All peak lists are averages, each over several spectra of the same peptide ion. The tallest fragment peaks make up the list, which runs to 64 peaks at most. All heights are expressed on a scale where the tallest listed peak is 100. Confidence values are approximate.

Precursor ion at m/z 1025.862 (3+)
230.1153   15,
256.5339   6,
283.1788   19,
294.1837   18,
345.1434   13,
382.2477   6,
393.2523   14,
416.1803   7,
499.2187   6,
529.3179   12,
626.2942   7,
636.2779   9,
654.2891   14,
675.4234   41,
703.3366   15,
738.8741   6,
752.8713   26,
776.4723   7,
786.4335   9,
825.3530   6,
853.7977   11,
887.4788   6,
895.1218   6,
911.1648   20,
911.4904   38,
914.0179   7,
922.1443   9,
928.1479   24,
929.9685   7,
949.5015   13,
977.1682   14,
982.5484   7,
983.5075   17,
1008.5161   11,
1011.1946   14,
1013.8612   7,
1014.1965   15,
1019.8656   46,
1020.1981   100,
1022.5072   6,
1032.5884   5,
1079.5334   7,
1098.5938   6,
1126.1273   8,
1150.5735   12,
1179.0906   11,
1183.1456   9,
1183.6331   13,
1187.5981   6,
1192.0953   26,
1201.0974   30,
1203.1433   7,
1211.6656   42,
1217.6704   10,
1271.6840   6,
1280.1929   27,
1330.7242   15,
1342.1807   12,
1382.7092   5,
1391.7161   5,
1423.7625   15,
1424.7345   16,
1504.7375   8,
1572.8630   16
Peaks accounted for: 294.1837 -> y2 +FK, 393.2523 -> y3 +V, 675.4234 -> y6 +PGK, 776.4723 -> y7 +T, 1032.5884 -> y9 +NQ(me), 1217.6704 -> y11 +GQ, 786.4335 -> y15(2+), 914.0179 -> y17(2+) +RV, 982.5484 -> y18(2+) +H, 1126.1273 -> y21(2+) +SLS, 1183.1456 -> y22(2+) +N, 1211.6656 -> y23(2+) +G, 1280.1929 -> y24(2+) +H, 911.1648 -> y26(3+) +AT, 1423.7625 -> y27(2+) +D, 949.5015 -> y27(3+), 230.1153 -> b2 +TQ, 345.1434 -> b3 +D, 416.1803 -> b4 +A, 654.2891 -> b6 +TH, 825.3530 -> b8 +GN, 703.3366 -> b13(2+), 1504.7375 -> b14 +V, 752.8713 -> b14(2+), 929.9685 -> b18(2+), 1022.5072 -> b20(2+) +GQ, 1079.5334 -> b21(2+) +N, 1150.5735 -> b22(2+) +Q(me), 1201.0974 -> b23(2+) +T, 1342.1807 -> b26(2+) +PGK, 1391.7161 -> b27(2+) +V, 1203.1433 -> y23-NH3(2+), 1271.6840 -> y24-NH3(2+), 499.2187 -> b5-H2O, 636.2779 -> b6-H2O, 1192.0953 -> b23-H2O(2+), 1382.7092 -> b27-H2O(2+), 626.2942 -> a6, 1019.8656 -> prec-H2O(3+), 1020.1981 -> prec-NH3(3+), 283.1788 -> PGK internal, 382.2477 -> PGKV internal, 529.3179 -> PGKVF internal, 911.4904 -> y26(3+) isotope, 1183.6331 -> y22(2+) isotope
Ranking:
1. TQDATHGNSLSHRVPGSIGQNQ(me)TPGKVFK (confidence 99%)
Modifications: methylation on Q22 | Backbone bonds with an ion: 18 of 28 | From protein: Large ribosomal subunit protein uL3 (rplC, P60438) | Position in protein: 129-157 | Order not fixed by the main ion series: T1-Q2, S9-S11, P15-I18, G19-Q20, P24-K26, F28-K29

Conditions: The biological source of the sample is Escherichia coli. Ions fragmented via HCD.